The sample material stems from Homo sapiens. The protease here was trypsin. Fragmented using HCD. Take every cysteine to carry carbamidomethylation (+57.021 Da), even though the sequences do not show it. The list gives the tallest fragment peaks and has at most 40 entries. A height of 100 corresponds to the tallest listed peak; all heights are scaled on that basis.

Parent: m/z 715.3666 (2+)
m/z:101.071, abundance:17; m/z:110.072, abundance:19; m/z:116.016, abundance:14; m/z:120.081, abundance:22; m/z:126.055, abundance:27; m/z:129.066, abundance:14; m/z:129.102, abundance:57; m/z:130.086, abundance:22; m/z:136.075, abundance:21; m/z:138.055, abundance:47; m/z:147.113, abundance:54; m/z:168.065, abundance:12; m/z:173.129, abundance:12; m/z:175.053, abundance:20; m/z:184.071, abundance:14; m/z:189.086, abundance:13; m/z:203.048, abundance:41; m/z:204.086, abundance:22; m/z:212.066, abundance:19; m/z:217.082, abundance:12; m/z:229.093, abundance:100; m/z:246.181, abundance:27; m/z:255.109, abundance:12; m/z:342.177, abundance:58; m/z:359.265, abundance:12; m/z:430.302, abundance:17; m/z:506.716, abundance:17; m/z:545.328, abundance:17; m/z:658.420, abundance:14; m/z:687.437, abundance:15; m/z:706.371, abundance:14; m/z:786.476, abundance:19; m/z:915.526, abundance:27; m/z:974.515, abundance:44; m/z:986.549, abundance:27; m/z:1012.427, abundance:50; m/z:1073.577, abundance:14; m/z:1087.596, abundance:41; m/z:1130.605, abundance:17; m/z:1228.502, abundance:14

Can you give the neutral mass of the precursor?
With 1.00728 as the proton mass, (m/z − 1.00728) × 2 = 1428.719 Da.

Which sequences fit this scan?
GAGGGGSAEQLDALVK
Probability correct: 99%

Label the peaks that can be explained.
101.071 a2
129.066 b2
129.102 y1-H2O
130.086 y1-NH3
147.113 y1
229.093 internal GGGG
246.181 y2
359.265 y3
430.302 y4
545.328 y5
658.420 y6
786.476 y7
986.549 y9
1073.577 y10
1130.605 y11

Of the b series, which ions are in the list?
b2.

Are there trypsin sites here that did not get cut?
It has none.

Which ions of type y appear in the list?
y1, y2, y3, y4, y5, y6, y7, y9, y10 and y11.